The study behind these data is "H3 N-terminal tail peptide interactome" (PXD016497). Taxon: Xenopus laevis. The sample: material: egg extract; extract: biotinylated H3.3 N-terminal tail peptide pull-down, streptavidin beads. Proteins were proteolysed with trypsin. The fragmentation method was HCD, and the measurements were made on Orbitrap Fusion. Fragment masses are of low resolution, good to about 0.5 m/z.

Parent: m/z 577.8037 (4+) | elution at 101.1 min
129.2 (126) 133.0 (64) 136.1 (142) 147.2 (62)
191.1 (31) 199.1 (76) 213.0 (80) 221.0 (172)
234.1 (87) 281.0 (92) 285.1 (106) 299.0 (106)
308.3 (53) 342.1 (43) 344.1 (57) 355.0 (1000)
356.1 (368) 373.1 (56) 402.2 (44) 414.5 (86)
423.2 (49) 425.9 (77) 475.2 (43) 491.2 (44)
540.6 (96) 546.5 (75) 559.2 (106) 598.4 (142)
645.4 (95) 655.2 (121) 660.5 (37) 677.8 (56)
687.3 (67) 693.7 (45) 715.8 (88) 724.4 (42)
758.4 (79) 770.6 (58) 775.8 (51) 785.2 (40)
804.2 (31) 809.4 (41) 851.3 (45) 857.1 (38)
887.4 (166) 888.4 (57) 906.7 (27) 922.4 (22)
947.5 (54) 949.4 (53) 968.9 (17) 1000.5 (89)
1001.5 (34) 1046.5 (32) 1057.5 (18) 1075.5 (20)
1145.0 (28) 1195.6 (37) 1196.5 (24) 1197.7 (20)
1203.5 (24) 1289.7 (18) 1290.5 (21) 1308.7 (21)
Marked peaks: 355.0 is y_9-18^3+; 887.4 is b_7; 136.1 is imm Y; 598.4 is y_10^2+; 655.2 is y_11^2+; 540.6 is y_9^2+; 1000.5 is b_8; 234.1 is y_2; 758.4 is b_6; 147.2 is y_1; 888.4 is b_7 isotope; 949.4 is y_8; 775.8 is y_13^2+; 1195.6 is y_10; 1001.5 is b_8 isotope; 1196.5 is y_10 isotope; 1308.7 is y_11
First choice: YLRIPDEIIDMVKEEVMSK (confidence 0.99)
Precursor mass error: +0.1 ppm
Share of listed intensity explained: 43%
Bond coverage: 8 of 18
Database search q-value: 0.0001
Observed mass: 2307.186 Da
Stretches of unproven order: Y1-D6, V12-M17